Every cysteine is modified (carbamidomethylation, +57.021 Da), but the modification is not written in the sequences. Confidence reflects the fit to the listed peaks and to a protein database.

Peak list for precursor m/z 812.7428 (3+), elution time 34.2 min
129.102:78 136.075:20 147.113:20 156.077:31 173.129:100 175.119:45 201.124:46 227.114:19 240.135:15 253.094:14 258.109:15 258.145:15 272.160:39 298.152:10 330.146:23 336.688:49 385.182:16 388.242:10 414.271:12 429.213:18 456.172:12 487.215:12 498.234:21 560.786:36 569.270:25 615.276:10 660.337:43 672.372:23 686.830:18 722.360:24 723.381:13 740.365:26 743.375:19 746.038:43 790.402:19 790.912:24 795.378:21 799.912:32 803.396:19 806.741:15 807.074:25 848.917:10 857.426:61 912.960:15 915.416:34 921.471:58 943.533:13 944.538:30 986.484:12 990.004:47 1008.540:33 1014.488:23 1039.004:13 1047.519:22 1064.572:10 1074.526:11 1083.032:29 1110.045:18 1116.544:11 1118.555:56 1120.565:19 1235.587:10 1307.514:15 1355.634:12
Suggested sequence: SIAADHKDLIHDVSFDFHGRR [very high]
Modifications: none; Error: -1.2 ppm; Share of listed intensity explained: 60%; Protein match: Nucleoporin SEH1 (SEH1L, Q96EE3); Residues: 6-26; Organism: Homo sapiens; Precursor neutral mass: 2435.207 Da; Order taken from the database: S1-I2, V13-D16, F17-H18, G19-R20
Interpreted peaks:
| m/z | ion |
|---|---|
| 175.119 | y1 +R |
| 388.242 | y3 +GR |
| 672.372 | y5 +FH |
| 336.688 | y5(2+) |
| 1120.565 | y9 |
| 560.786 | y9(2+) |
| 1235.587 | y10 +D |
| 686.830 | y11(2+) +H |
| 743.375 | y12(2+) +I |
| 799.912 | y13(2+) +L |
| 857.426 | y14(2+) +D |
| 921.471 | y15(2+) +K |
| 990.004 | y16(2+) +H |
| 1047.519 | y17(2+) +D |
| 1083.032 | y18(2+) +A |
| 722.360 | y18(3+) |
| 1118.555 | y19(2+) +A |
| 746.038 | y19(3+) |
| 201.124 | b2 +SI |
| 272.160 | b3 +A |
| 723.381 | b7 |
| 1064.572 | b10 +DLI |
| 1355.634 | y11-NH3 |
| 790.912 | y13-H2O(2+) |
| 848.917 | y14-NH3(2+) |
| 912.960 | y15-NH3(2+) |
| 1039.004 | y17-NH3(2+) |
| 1074.526 | y18-NH3(2+) |
| 1110.045 | y19-NH3(2+) |
| 173.129 | a2 |
| 806.741 | prec-H2O(3+) |
| 807.074 | prec-NH3(3+) |
| 253.094 | int. DH |
| 258.109 | int. AAD |

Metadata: Taxon: Homo sapiens. Recorded for this sample: clinical group: histologically normal; time: adult; material: natural killer cells; extract: basic reversed-phase peptide fractionation; method: basic reversed-phase fractionation, LTQ Orbitrap Elite; fraction: 03. Proteins were digested with trypsin. Spectra were acquired by HCD fragmentation.